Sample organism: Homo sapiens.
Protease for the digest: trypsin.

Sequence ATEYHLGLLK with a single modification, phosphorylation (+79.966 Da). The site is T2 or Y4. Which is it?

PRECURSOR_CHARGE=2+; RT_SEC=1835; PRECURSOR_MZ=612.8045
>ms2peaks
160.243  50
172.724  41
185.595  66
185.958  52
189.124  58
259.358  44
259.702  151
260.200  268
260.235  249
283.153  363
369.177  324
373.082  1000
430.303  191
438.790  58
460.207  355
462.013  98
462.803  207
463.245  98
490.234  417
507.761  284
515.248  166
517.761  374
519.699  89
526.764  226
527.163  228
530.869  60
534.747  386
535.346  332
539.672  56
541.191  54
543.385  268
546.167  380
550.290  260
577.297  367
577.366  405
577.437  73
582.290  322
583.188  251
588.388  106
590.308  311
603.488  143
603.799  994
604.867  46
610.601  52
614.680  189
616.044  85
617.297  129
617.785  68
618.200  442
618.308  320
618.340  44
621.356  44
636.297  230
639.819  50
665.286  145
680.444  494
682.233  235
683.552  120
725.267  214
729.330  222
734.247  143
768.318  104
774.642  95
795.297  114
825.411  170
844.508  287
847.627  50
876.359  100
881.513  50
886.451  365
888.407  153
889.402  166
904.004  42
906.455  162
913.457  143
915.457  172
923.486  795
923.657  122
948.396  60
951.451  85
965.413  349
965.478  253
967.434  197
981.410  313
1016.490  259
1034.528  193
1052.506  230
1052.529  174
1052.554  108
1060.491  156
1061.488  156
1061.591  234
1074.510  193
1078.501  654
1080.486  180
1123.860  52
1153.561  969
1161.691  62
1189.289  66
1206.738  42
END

Y4 is the site: ATEY(+79.97)HLGLLK. On the basis of y_8 2+ at 526.764, y_7 at 923.486 and y_8 at 1052.529, the site that fits is Y4, not T2.

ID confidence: 99%
Peak labels: 260.200 = y_2 | 430.303 = y_4 | 543.385 = y_5 | 680.444 = y_6 | 923.486 = y_7 | 1052.529 = y_8 | 526.764 = y_8 2+ | 1153.561 = y_9 | 577.297 = y_9 2+ | 682.233 = b_5 | 795.297 = b_6 | 965.413 = b_8 | 1078.501 = b_9 | 906.455 = y_7-NH3 | 517.761 = y_8-H2O 2+ | 527.163 = b_4-H2O | 1060.491 = b_9-H2O | 603.799 = parent-H2O 2+ | 1061.488 = b_9-H2O isotope